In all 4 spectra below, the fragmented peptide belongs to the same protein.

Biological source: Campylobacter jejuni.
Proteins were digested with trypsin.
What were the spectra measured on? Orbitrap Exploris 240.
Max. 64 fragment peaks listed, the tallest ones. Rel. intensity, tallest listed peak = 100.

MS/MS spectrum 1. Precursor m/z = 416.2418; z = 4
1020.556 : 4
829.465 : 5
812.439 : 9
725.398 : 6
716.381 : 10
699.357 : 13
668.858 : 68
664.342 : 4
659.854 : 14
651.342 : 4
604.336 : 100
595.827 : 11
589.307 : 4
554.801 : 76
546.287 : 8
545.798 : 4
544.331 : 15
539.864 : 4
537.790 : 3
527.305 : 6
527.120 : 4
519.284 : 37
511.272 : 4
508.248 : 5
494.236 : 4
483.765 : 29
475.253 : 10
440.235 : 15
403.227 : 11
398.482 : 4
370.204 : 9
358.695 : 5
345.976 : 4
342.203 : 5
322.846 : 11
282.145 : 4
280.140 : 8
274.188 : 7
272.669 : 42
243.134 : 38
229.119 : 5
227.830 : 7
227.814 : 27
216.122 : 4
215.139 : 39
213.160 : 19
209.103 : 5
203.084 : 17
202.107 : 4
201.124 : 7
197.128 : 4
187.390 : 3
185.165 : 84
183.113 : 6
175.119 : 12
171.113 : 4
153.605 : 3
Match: LVLEVAAHLGDNRVR
Estimated probability: 99%
Explained peaks: 171.113 int. VA, 175.119 y1, 185.165 a2, 201.124 int. EV-CO, 209.103 int. AH, 213.160 b2, 215.139 int. LE-CO, 229.119 int. EV, 243.134 int. LE, 272.669 y4++, 274.188 y2, 280.140 int. AAH, 322.846 y8+++, 342.203 int. VLE, 358.695 y6++, 370.204 y10+++, 403.227 y11+++, 475.253 y8-NH3++, 483.765 y8++, 519.284 y9++, 527.305 y4-NH3, 544.331 y4, 545.798 y10-H2O++, 546.287 y10-NH3++, 554.801 y10++, 595.827 y11-NH3++, 604.336 y11++, 659.854 y12-H2O++, 668.858 y12++, 699.357 y6-NH3, 716.381 y6, 725.398 y13++, 812.439 y7-NH3, 829.465 y7

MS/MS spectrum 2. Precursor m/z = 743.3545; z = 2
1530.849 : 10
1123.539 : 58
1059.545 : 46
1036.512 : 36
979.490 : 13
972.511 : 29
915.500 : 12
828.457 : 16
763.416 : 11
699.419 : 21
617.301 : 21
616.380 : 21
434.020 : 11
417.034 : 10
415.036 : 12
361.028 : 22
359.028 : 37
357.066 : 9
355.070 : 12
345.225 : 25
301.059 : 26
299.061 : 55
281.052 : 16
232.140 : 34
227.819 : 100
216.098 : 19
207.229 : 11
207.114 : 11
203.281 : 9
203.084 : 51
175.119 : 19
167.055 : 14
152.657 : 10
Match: FSQSGSEM[Oxidation]SALLGR
Estimated probability: 99%
Explained peaks: 175.119 y1, 207.114 a2, 232.140 y2, 345.225 y3, 616.380 y6, 617.301 y12-H2O++, 699.419 y7-CH4SO, 763.416 y7, 828.457 y8-CH4SO, 972.511 y10-CH4SO, 979.490 y9, 1036.512 y10, 1059.545 y11-CH4SO, 1123.539 y11

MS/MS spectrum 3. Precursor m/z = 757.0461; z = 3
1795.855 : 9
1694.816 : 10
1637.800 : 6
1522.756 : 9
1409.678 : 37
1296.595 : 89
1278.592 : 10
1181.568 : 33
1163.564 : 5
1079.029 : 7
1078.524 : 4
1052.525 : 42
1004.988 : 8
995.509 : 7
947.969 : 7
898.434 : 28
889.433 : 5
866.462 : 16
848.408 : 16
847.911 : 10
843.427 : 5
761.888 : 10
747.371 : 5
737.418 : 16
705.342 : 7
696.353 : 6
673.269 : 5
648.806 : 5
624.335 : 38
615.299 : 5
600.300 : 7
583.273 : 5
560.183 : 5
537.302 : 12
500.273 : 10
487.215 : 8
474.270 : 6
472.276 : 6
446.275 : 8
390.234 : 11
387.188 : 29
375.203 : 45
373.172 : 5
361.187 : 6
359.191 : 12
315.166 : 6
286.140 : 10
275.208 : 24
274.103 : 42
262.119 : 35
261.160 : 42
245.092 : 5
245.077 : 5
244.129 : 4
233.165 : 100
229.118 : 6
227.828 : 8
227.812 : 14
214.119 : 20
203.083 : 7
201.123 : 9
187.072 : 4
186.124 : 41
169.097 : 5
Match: IFNVTGDLIDEGEEISFDKK
Estimated probability: 99%
Explained peaks: 186.124 int. NV-CO, 187.072 int. EG, 201.123 int. VT, 214.119 int. NV, 229.118 int. DL, 233.165 a2, 244.129 int. DK, 245.077 int. DE, 261.160 b2, 262.119 int. FN, 274.103 int. TGD, 275.208 y2, 286.140 int. GDL, 315.166 int. NVT, 361.187 int. FNV, 373.172 int. VTGD, 375.203 b3, 387.188 int. TGDL, 390.234 y3, 446.275 a4, 474.270 b4, 537.302 y4, 624.335 y5, 648.806 y11++, 705.342 y12++, 737.418 y6, 747.371 b7, 761.888 y13++, 843.427 b8-NH3, 847.911 y15++, 848.408 y15++ M+1, 866.462 y7, 889.433 y16-H2O++, 898.434 y16++, 947.969 y17++, 995.509 y8, 1004.988 y18++, 1052.525 y9, 1078.524 y19++, 1079.029 y19++ M+1, 1163.564 y10-H2O, 1181.568 y10, 1278.592 y11-H2O, 1296.595 y11, 1409.678 y12, 1522.756 y13, 1637.800 y14, 1694.816 y15, 1795.855 y16

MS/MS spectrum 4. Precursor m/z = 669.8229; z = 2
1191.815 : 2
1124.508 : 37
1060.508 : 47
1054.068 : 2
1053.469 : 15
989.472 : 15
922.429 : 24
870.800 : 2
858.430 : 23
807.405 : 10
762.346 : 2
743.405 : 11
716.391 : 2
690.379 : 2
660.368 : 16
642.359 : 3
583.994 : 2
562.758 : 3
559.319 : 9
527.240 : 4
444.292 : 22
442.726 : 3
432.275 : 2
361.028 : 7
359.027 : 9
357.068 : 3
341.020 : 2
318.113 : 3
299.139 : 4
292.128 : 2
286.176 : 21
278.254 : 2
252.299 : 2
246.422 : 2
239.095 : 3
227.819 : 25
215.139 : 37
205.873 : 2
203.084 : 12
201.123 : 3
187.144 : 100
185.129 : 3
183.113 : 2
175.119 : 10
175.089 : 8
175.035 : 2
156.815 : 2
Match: TIAMDM[Oxidation]TDGLVR
Estimated probability: 99%
Explained peaks: 175.089 int. AM-CO, 175.119 y1, 185.129 int. IA, 187.144 a2, 203.084 int. AM, 215.139 b2, 286.176 b3, 318.113 int. AMD, 444.292 y4, 527.240 y9++, 559.319 y5, 562.758 y10++, 642.359 y6-H2O, 660.368 y6, 743.405 y7-CH4SO, 807.405 y7, 858.430 y8-CH4SO, 922.429 y8, 989.472 y9-CH4SO, 1053.469 y9, 1060.508 y10-CH4SO, 1124.508 y10

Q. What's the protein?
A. ATP synthase subunit beta (atpD, Q0PC30).

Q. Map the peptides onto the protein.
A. LVLEVAAHLGDNRVR (41-55), TIAMDMTDGLVR (56-67), IFNVTGDLIDEGEEISFDKK (90-109), FSQSGSEMSALLGR (251-264).

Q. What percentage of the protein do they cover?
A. 13% of the protein: 61 of 465 residues.